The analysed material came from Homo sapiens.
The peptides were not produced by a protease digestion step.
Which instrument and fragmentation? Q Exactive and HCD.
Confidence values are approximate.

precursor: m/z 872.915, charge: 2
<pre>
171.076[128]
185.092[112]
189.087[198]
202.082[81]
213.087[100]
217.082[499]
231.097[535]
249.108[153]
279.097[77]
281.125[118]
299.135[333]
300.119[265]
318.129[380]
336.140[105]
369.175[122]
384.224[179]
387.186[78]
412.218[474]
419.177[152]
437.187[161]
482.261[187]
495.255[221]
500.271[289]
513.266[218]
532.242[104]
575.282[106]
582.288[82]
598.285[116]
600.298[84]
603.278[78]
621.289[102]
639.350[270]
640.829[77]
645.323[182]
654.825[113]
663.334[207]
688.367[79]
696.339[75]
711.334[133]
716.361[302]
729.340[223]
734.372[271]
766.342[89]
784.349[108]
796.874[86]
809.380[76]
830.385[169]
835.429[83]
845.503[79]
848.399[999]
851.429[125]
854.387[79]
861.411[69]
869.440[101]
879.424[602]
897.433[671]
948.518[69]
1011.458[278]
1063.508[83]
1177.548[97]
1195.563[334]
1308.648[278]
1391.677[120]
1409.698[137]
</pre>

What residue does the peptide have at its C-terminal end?
Residue: threonine (T).

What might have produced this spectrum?
EEKIYAYPSNITSET - secure

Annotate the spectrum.
171.076 int TS-H2O
185.092 int PS
189.087 int TS
202.082 int SN
217.082 int SE
231.097 a2
249.108 y2
281.125 int PSN-H2O
299.135 int PSN
318.129 y3-H2O
336.140 y3
369.175 b3-H2O
387.186 b3
412.218 int PSNI
419.177 y4-H2O
437.187 y4
482.261 b4-H2O
500.271 b4
513.266 int PSNIT
598.285 b10^2
600.298 int PSNITS
645.323 b5-H2O
654.825 b11^2
663.334 b5
696.339 b12-H2O^2
716.361 b6-H2O
734.372 b6
830.385 y8-H2O
848.399 y8
869.440 a7
879.424 b7-H2O
897.433 b7
1011.458 y9
1063.508 b9-H2O
1177.548 b10-H2O
1195.563 b10
1308.648 b11
1391.677 b12-H2O
1409.698 b12

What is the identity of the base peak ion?
Identity of m/z 848.399: y8 - the last 8 residues (PSNITSET), charge 1+.

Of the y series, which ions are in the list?
y2, y3, y4, y8 and y9.

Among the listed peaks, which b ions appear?
b3, b4, b5, b6, b7, b10, b11 and b12.

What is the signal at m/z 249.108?
Identity of m/z 249.108: y2 - the last 2 residues (ET), charge 1+.